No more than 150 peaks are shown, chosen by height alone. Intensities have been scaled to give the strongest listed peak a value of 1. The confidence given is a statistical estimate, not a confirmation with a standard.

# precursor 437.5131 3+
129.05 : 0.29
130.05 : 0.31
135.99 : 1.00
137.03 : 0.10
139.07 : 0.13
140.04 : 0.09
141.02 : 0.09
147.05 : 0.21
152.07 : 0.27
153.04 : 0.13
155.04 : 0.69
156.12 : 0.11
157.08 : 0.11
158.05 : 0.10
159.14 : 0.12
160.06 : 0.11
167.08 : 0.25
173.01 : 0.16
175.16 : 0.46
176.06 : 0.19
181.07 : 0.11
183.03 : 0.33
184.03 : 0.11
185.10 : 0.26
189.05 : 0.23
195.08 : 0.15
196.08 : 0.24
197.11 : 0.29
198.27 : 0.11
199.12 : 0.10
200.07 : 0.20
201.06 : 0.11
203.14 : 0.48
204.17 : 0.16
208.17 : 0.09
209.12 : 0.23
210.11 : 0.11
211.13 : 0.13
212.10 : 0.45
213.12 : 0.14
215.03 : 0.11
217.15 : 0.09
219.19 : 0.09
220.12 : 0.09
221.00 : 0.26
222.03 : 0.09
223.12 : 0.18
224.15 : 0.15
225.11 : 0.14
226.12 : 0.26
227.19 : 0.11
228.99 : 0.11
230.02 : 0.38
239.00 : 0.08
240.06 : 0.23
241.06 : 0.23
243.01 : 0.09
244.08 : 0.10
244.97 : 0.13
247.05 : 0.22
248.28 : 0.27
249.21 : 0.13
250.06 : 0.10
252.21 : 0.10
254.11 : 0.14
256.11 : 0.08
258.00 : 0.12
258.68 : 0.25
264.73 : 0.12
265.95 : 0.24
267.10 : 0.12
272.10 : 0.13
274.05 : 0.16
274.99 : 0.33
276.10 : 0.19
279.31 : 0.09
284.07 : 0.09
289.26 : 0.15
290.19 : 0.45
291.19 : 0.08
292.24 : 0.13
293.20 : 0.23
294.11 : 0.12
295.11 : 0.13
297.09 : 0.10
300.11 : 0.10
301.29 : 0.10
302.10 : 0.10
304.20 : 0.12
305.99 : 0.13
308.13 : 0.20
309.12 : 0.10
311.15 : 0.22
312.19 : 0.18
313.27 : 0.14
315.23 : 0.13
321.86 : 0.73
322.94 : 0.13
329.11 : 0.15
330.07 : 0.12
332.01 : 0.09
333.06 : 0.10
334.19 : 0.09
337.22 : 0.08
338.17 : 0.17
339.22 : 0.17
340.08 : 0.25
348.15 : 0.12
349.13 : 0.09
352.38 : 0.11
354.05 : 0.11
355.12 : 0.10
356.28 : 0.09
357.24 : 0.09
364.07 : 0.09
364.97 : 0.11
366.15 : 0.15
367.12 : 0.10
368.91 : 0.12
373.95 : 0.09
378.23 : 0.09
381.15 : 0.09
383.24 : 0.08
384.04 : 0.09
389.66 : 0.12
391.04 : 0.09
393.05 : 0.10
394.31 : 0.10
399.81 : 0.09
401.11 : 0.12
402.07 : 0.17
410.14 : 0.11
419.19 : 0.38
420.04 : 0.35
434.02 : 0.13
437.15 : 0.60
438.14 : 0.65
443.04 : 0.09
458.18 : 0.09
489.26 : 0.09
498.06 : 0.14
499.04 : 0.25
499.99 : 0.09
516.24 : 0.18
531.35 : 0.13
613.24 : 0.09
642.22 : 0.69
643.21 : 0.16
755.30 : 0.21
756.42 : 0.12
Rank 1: EAQELGS(ph)PEDR (confident, 99%)
Cleavages seen: 6 of 10; Protein's organism: Mus musculus; Stretches of unproven order: E1-Q3, L5-S7
Peaks accounted for: 175.16 is y1; 290.19 is y2; 419.19 is y3; 516.24 is y4; 329.11 is b3; 458.18 is b4; 321.86 is y6-H3PO4++

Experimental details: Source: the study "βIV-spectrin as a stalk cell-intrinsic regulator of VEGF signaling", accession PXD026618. Species: Mus musculus. Sample conditions: material: endothelial cells; extract: phosphopeptide enrichment, TiO2. Run on Orbitrap Fusion Lumos. Low-resolution MS/MS; allow 0.5 m/z on fragment masses.